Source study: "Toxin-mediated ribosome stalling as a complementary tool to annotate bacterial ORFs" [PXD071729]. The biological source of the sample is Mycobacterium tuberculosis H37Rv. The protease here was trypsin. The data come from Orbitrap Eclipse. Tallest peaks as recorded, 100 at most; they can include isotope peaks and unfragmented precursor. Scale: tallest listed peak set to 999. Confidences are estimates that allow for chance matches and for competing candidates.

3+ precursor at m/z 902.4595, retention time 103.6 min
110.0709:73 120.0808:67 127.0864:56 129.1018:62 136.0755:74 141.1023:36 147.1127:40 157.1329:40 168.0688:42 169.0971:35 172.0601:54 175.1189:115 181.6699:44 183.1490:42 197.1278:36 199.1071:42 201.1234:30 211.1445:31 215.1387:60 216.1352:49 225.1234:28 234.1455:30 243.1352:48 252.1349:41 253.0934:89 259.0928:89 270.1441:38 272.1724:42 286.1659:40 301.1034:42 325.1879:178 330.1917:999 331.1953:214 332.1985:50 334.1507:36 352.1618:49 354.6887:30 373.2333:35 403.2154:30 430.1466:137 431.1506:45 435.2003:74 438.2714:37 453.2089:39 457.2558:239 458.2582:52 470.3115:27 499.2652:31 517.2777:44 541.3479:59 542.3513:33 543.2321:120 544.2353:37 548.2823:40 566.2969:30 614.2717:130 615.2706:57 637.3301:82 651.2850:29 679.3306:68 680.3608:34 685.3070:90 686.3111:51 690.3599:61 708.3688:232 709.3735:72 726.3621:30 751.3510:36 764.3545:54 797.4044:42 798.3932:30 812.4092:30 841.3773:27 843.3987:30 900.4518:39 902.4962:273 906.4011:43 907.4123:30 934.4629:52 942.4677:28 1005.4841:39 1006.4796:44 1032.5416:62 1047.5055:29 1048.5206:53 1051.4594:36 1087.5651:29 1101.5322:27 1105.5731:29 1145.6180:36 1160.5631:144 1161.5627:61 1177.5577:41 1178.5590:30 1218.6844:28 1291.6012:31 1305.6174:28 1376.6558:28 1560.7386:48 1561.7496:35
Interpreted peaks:
ion	m/z
y1	147.1127
y2	234.1455
y3²⁺	199.1071
y6	726.3621
y7	797.4044
y8	934.4629
y10	1160.5631
y11	1291.6012
y14	1560.7386
b2	253.0934
b3	352.1618
b4	453.2089
b5	566.2969
b6	637.3301
b7	708.3688
b7²⁺	354.6887
b8²⁺	403.2154
b10	1032.5416
y1-H2O	129.1018
y2-H2O	216.1352
y17-NH3²⁺	942.4677
b3-H2O	334.1507
b4-H2O	435.2003
b5-H2O	548.2823
b7-H2O	690.3599
internal-PAT-H2O	252.1349
internal-PAT	270.1441
internal-PLN	325.1879
internal-PLNL	438.2714
immonium H	110.0709
immonium Y	136.0755
b7 iso1	709.3735
y10 iso1	1161.5627
y14 iso1	1561.7496
Possible peptides:
1. HDVTIAAPLNLPATMPEHASELYSK - 0.99
Precursor mass error: +1.3 ppm
Cleavages seen: 17 of 24
From protein: NAD(P) transhydrogenase subunit alpha part 1 (pntAa, P96832)
Residues: 307-331
Protein's organism: Mycobacterium tuberculosis
Neutral mass: 2704.357 Da
Residues whose order the peaks leave open: H1-D2, L9-N10, P12-T14, P16-E17, S20-L22